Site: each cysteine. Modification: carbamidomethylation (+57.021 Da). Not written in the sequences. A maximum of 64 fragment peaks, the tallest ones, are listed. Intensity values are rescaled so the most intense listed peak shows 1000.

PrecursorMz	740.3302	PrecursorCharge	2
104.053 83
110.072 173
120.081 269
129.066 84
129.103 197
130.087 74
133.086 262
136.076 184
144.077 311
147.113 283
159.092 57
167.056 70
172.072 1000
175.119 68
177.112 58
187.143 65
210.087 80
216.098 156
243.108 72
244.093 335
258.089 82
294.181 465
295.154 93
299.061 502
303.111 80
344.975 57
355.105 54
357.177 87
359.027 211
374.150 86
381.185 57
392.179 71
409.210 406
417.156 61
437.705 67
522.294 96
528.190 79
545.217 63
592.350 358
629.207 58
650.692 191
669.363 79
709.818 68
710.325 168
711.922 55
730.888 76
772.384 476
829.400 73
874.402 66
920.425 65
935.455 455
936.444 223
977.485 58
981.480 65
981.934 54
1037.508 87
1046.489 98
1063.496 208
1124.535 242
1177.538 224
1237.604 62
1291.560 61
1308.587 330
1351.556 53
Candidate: [Carbamyl]-QMNQYSYIDFK
Chance of being right: 0.99
Other candidates: none close
PTMs: carbamylation on the N-terminus
Formula: C66H94N16O21S
Precursor mass error: -2.8 ppm
Bond coverage: 9 of 10
Protein match: E3 ubiquitin-protein ligase RNF216 (RNF216, Q9NWF9)
Residues: 431-441
Species: Homo sapiens
Measured neutral mass: 1478.646 Da
Stretches of unproven order: S6-Y7
Peak identities:
- immonium M, 104.053
- immonium F, 120.081
- y1-18, 129.103
- y1-17, 130.087
- immonium Y, 136.076
- a1, 144.077
- y1, 147.113
- b1, 172.072
- NQ internal, 243.108
- y2, 294.181
- b2, 303.111
- MNQ internal, 374.150
- y3-17, 392.179
- y3, 409.210
- b3, 417.156
- y4, 522.294
- b4-17, 528.190
- b4, 545.217
- y6, 772.384
- y7, 935.455
- y8-17, 1046.489
- y8, 1063.496
- y9, 1177.538
- y10-17, 1291.560
- y10, 1308.587

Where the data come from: The sample derives from Homo sapiens. Recorded for this sample: strain: U2OS; treatment: hydroxyurea; time: 24 h; extract: His10-SUMO-2 conjugate purification (denaturing). The peptides come from proteins digested with trypsin. Dissociation method: HCD.